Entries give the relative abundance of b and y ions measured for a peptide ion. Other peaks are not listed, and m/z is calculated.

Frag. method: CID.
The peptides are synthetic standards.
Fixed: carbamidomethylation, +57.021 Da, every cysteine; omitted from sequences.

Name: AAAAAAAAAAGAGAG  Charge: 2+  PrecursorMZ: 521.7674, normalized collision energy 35
204.098	7	y3
214.119	7	b3
275.135	5	y4
285.156	7	b4
332.156	25	y5
356.193	15	b5
403.194	35	y6
427.230	40	b6
474.231	69	y7
498.267	100	b7
545.268	96	y8
569.304	65	b8
616.305	42	y9
640.341	45	b9
687.342	25	y10
711.378	44	b10
758.379	11	y11
768.400	9	b11
829.416	16	y12
839.437	27	b12
896.458	24	b13

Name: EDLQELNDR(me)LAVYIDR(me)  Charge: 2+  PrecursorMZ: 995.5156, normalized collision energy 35
417.246	2	y3
486.219	2	b4
517.311	19	y8 2+
574.825	2	y9 2+
580.309	6	y4
615.262	1	b5
631.846	1	y10 2+
656.331	1	b11 2+
679.377	4	y5
688.388	8	y11 2+
705.865	1	b12 2+
728.346	1	b6
750.414	8	y6
752.910	2	y12 2+
842.389	1	b7
863.499	10	y7
873.481	100	y14 2+
930.994	20	y15 2+
957.416	4	b8
1033.615	5	y8
1127.533	2	b9
1311.654	2	b11
1410.722	6	b12
1573.786	2	b13
1686.870	2	b14
1801.897	24	b15

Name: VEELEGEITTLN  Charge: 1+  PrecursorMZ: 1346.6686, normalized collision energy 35
657.309	3	b6
747.388	4	y7
786.352	15	b7
876.431	3	y8
899.436	47	b8
989.515	3	y9
1000.483	19	b9
1101.531	37	b10
1118.558	3	y10
1214.615	100	b11

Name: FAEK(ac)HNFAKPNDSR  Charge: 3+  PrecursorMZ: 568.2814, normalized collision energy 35
175.119	2	y1
219.113	5	b2
246.114	3	y4 2+
262.151	57	y2
294.640	5	y5 2+
328.164	1	b5 2+
348.155	2	b3
358.688	3	y6 2+
394.206	1	y7 2+
458.719	4	b7 2+
467.741	6	y8 2+
491.221	5	y4
494.238	4	b8 2+
518.261	6	b4
524.762	7	y9 2+
558.285	4	b9 2+
588.274	39	y5
593.292	17	y10 2+
606.812	5	b10 2+
655.320	5	b5
663.833	2	b11 2+
678.344	20	y11 2+
716.369	5	y6
721.347	100	b12 2+
742.866	50	y12 2+
764.863	2	b13 2+
769.363	8	b6
778.384	15	y13 2+
787.406	8	y7
916.431	4	b7
934.474	4	y8
987.468	23	b8
1115.563	6	b9

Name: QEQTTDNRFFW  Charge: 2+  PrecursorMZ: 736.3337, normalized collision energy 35
258.108	3	b2
352.166	24	y2
385.193	8	y5 2+
386.167	3	b3
499.234	5	y3
560.755	16	b9 2+
588.262	5	b5
607.783	34	y9 2+
634.289	100	b10 2+
655.335	13	y4
672.304	8	y10 2+
703.289	8	b6
769.378	24	y5
884.405	18	y6
973.433	8	b8
985.453	16	y7
1086.500	18	y8
1120.502	16	b9
1214.559	8	y9
1267.570	11	b10

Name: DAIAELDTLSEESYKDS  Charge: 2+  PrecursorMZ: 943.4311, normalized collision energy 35
500.235	38	b5
613.319	88	b6
728.310	50	y6
793.857	25	y14 2+
829.394	62	b8
850.399	25	y15 2+
885.918	38	y16 2+
1057.468	25	y9
1158.516	25	y10
1273.543	100	y11
1386.627	25	y12
1515.670	12	y13
1586.707	12	y14

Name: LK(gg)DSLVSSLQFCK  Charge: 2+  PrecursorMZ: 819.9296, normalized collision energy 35
307.143	7	y2
356.229	10	b2
385.724	3	b6 2+
391.697	1	y6 2+
429.240	3	b7 2+
454.212	20	y3
471.256	15	b3
472.756	4	b8 2+
484.747	2	y8 2+
529.298	4	b9 2+
541.289	3	y9 2+
558.288	12	b4
582.270	12	y4
593.327	4	b10 2+
642.319	2	y11 2+
666.862	11	b11 2+
671.372	28	b5
695.354	18	y5
746.877	8	b12 2+
763.388	100	y12 2+
770.441	55	b6
782.387	27	y6
857.473	16	b7
869.419	89	y7
944.505	4	b8
968.487	46	y8
1057.589	14	b9
1081.571	13	y9
1168.603	29	y10
1185.647	18	b10
1283.630	57	y11
1332.716	13	b11
1492.746	9	b12

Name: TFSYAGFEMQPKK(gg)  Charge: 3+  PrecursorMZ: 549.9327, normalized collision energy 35
243.655	2	y3 2+
249.123	10	b2
261.156	2	y1
336.155	1	b3
373.205	2	y5 2+
389.251	1	y2
486.303	16	y3
499.219	2	b4
511.260	2	y7 2+
539.771	4	y8 2+
570.256	2	b5
575.290	5	y9 2+
614.362	8	y4
627.277	2	b6
656.821	7	y10 2+
700.337	100	y11 2+
745.403	3	y5
774.346	2	b7
874.445	1	y6
903.388	3	b8

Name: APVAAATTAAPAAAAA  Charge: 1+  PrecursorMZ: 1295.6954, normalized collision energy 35
410.240	6	b5
471.256	4	y6
481.277	2	b6
542.293	4	y7
582.325	2	b7
613.330	1	y8
683.372	6	b8
714.378	4	y9
754.409	41	b9
815.426	4	y10
825.446	100	b10
886.463	4	y11
922.499	7	b11
957.500	11	y12
993.536	16	b12
1028.537	12	y13
1064.573	49	b13
1135.611	75	b14
1206.648	82	b15

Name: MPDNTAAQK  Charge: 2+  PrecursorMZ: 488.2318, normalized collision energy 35
229.101	4	b2
275.171	1	y2
344.127	4	b3
346.208	3	y3
374.185	2	y7 2+
417.246	5	y4
422.712	100	y8 2+
458.170	3	b4
518.293	3	y5
559.218	3	b5
630.255	2	b6
632.336	4	y6
747.363	16	y7
829.351	3	b8
844.416	38	y8